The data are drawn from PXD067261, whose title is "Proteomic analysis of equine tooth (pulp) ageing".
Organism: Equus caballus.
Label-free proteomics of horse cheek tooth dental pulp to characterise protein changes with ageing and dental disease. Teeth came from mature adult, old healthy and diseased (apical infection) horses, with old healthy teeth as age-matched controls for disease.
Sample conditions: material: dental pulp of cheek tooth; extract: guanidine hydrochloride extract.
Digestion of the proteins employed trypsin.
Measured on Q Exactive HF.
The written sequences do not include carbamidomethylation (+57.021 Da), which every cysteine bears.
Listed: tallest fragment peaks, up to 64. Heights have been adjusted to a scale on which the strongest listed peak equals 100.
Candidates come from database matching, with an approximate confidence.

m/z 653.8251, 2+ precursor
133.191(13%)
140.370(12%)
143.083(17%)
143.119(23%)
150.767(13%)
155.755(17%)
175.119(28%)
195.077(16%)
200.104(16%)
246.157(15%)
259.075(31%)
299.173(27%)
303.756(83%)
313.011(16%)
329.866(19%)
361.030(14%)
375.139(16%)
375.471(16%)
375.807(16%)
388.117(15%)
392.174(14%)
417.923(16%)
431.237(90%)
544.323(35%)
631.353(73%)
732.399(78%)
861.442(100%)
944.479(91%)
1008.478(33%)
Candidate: VAQM(+15.99)ETSLGQAR
Probability correct: 0.99
Other contenders: none close
Modified residues: oxidation on M4; Elemental formula: C52H91N17O20S; Explained intensity: 64%; Cleavages seen: 8 of 11; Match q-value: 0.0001; Protein's organism: Equus caballus; Stretches of unproven order: V1-Q3, G9-Q10
Fragment matches:
* 143.119 = a2
* 175.119 = y1
* 200.104 = int AQ
* 246.157 = y2
* 299.173 = b3
* 431.237 = y4
* 544.323 = y5
* 631.353 = y6
* 732.399 = y7
* 861.442 = y8
* 944.479 = y9-CH4SO
* 1008.478 = y9